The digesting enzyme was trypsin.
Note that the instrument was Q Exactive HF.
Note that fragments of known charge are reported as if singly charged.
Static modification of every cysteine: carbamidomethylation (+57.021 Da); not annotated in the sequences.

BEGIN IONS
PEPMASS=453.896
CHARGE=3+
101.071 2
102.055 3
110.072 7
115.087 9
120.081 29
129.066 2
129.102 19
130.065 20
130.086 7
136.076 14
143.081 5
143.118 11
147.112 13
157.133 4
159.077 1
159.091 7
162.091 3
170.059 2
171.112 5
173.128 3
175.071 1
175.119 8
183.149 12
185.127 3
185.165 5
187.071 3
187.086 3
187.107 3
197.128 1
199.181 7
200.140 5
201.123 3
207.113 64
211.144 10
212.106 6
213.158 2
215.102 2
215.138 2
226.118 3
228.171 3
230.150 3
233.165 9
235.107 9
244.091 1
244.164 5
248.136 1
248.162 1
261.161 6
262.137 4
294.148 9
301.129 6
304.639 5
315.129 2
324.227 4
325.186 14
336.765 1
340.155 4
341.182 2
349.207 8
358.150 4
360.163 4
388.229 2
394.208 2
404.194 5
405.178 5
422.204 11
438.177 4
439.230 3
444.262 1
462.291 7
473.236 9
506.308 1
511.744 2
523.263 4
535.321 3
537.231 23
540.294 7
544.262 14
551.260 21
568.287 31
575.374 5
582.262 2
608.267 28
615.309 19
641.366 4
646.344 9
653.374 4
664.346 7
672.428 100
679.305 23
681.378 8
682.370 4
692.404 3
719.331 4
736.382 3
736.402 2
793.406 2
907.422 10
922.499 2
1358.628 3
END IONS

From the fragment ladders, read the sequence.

Converting the precursor at m/z 453.896 (3+) to neutral mass gives 1358.666 Da.

Beginning at water plus a proton (19.018), read the y ions from the C-terminus:
y1 147.112: +128.094 = K
y2 294.148: +147.036 = M(+15.99)
y3 422.204: +128.056 = Q
y4 537.231: +115.027 = D
y5 608.267: +71.036 = A
y6 679.305: +71.038 = A
Subtract the last y ion from the whole peptide (MH+): 680.37 = a gap (residues unknown)

The b series is read from the N-terminus and starts from a proton (1.007):
b2 211.144: +210.137 = tentatively L/I + P, order unknown
b3 325.186: +114.042 = N
b5 568.287: +243.101 = tentatively D + Q, or E + N, or G + W, order unknown
b6 681.378: +113.091 = L/I

Putting the steps together: [210.137]N[243.101]LAADQM(+15.99)K. This is not a full sequence. L = Leu or Ile.

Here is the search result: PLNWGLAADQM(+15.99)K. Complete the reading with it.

The gap of 210.137 is PL, calculated 210.137.
The gap of 243.101 is WG, calculated 243.101.
Calculated mass 1358.665 Da; observed 1358.666 Da.

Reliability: confident, 99%
Interpreted peaks:
- 568.287: b(5)
- 608.267: y(5)
- 679.305: y(6)
- 537.231: y(4)
- 551.260: b(5)-NH3
- 615.309: y(6)-CH4SO
- 129.102: y(1)-H2O
- 325.186: b(3)
- 147.112: y(1)
- 183.149: a(2)
- 422.204: y(3)
- 211.144: b(2)
- 473.236: y(4)-CH4SO
- 294.148: y(2)
- 681.378: b(6)
- 664.346: b(6)-NH3
- 159.091: immonium W
- 540.294: a(5)
- 130.086: y(1)-NH3
- 405.178: y(3)-NH3
- 304.639: y(5)^2
- 404.194: y(3)-H2O
- 653.374: a(6)
- 340.155: y(6)^2
- 358.150: int. NWG
- 230.150: y(2)-CH4SO
- 315.129: int. ADQ
- 101.071: immonium Q